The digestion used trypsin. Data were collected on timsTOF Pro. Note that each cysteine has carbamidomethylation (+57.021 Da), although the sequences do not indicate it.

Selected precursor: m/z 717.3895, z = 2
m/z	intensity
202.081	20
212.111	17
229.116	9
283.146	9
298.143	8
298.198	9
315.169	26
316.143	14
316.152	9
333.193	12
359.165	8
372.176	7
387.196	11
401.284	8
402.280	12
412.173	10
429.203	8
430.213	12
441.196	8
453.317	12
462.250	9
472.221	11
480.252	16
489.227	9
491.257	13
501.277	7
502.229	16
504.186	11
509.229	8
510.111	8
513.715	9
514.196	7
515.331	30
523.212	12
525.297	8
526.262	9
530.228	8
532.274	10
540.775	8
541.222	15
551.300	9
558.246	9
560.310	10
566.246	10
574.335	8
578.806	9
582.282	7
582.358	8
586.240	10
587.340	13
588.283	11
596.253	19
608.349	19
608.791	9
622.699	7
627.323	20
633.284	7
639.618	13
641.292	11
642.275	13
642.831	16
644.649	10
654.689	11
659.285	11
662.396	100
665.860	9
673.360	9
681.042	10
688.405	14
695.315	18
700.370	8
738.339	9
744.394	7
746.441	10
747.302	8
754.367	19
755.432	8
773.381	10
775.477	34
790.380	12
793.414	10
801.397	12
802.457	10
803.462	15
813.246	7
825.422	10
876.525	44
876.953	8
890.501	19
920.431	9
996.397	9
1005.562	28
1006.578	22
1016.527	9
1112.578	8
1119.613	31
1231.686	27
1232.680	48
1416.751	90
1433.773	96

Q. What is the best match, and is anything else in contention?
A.
- SNINETIFNILR (prob. 99%)

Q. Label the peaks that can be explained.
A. 202.081 [b2]; 298.143 [b3-NH3]; 315.169 [b3]; 401.284 [y3]; 412.173 [b4-NH3]; 429.203 [b4]; 515.331 [y4]; 541.222 [b5-NH3]; 551.300 [y9-H2O^2]; 558.246 [b5]; 560.310 [y9^2]; 608.349 [y10-NH3^2]; 641.292 [b6-H2O]; 642.275 [b6-NH3]; 659.285 [b6]; 662.396 [y5]; 754.367 [b7-H2O]; 775.477 [y6]; 876.525 [y7]; 1005.562 [y8]; 1119.613 [y9]; 1232.680 [y10]; 1433.773 [precursor]

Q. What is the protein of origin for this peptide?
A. Bud site selection protein 6 (BUD6, P41697), residues 527 to 538.

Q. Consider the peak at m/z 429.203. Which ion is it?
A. mz=429.203; ion=b4; description=the first 4 residues (SNIN), charge 1+

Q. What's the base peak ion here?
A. Ion y5 is the peak at m/z 662.396: the last 5 residues (FNILR), charge 1+.